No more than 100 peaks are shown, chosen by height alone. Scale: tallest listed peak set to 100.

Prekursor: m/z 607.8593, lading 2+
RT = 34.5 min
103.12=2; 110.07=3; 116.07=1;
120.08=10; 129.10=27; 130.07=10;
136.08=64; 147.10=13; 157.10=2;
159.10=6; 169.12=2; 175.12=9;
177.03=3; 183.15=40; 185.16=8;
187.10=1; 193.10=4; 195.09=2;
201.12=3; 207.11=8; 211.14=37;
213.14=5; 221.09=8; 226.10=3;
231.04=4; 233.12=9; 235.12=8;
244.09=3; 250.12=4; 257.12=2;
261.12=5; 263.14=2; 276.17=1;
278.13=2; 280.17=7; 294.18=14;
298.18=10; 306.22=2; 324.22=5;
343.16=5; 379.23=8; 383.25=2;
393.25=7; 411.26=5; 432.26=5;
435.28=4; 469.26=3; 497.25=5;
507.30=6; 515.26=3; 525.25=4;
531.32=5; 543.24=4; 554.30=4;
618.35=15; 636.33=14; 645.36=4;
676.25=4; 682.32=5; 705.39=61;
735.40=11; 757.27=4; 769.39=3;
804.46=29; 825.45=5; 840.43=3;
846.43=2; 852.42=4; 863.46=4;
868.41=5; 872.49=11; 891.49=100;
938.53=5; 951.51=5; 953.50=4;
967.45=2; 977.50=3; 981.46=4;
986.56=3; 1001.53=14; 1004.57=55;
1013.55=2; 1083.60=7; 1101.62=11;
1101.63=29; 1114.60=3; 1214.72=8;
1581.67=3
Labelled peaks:
y1: 175.12
a2: 183.15
int. LS: 201.12
b2: 211.14
int. PLS-H2O: 280.17
int. PLS: 298.18
b3-H2O: 306.22
b3: 324.22
b4-H2O: 393.25
b4: 411.26
y4: 432.26
y5: 531.32
y6: 618.35
y7: 705.39
y8: 804.46
y9: 891.49
y10-H2O: 986.56
y10: 1004.57
y11-H2O: 1083.60
y11: 1101.63
precursor: 1214.72
Ranked matches:
* LPLSVSSVSAVR [almost certain]
Modifications: none
Elemental formula: C53H95N15O17
Explained intensity: 51%
Bonds covered: 9 of 11
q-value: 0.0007
Precursor neutral mass: 1213.704 Da
Residues whose order the peaks leave open: S9-V11

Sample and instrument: Proteins were proteolysed with trypsin.